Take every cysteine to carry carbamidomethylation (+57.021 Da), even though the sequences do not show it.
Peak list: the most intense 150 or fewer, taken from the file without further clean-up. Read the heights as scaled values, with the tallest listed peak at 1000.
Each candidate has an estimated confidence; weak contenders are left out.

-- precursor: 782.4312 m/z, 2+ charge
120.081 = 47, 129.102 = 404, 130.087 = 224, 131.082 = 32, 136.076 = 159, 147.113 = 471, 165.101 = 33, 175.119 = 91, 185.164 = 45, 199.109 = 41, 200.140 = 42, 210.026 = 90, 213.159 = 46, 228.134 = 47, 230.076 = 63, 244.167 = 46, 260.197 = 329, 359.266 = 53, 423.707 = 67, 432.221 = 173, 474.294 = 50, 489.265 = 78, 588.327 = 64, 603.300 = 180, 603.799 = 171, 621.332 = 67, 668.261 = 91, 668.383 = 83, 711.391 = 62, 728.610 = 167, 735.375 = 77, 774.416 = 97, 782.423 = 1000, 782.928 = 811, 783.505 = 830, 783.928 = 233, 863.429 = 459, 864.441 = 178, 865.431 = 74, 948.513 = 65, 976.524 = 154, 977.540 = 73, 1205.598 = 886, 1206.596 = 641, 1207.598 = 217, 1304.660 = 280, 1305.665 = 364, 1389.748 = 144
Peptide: SRLTYNQINDVIK
Confidence: 99%
Mods: none | Formula: C68H114N20O22 | Theoretical neutral mass: 1562.8417 Da | Precursor error: +4.0 ppm | Explained intensity: 57% | Bonds covered: 8 of 12 | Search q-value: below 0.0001 | From protein: SKA complex subunit 1 (SKA1, Q96BD8) | Precursor neutral mass: 1562.848 Da | Order taken from the database: S1-Y5
Labelled peaks: y1-H2O 129.102, y1-NH3 130.087, immonium Y 136.076, y1 147.113, internal-VI-CO 185.164, internal-IN-CO 200.140, internal-VI 213.159, internal-IN 228.134, internal-ND 230.076, y2 260.197, y3 359.266, b7-NH3²⁺ 423.707, b7²⁺ 432.221, y4 474.294, y5 588.327, b10²⁺ 603.300, b10²⁺ M+1 603.799, b5 621.332, b6 735.375, b7 863.429, b8 976.524, b10 1205.598, b10 M+1 1206.596, b10 M+2 1207.598, b11 1304.660, b11 M+1 1305.665

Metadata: The sample under study is from Homo sapiens. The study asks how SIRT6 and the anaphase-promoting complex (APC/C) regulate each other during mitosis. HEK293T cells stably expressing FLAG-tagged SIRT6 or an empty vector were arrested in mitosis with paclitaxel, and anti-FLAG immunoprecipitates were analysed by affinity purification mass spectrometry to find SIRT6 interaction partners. Recorded for this sample: strain: HEK293T; material: cells; treatment: paclitaxel (mitotic arrest); time: mitosis; medium: DMEM with 10% fetal bovine serum; extract: anti-FLAG immunoprecipitation, in-gel digest. The digesting enzyme was trypsin. Acquired on Q Exactive HF with HCD.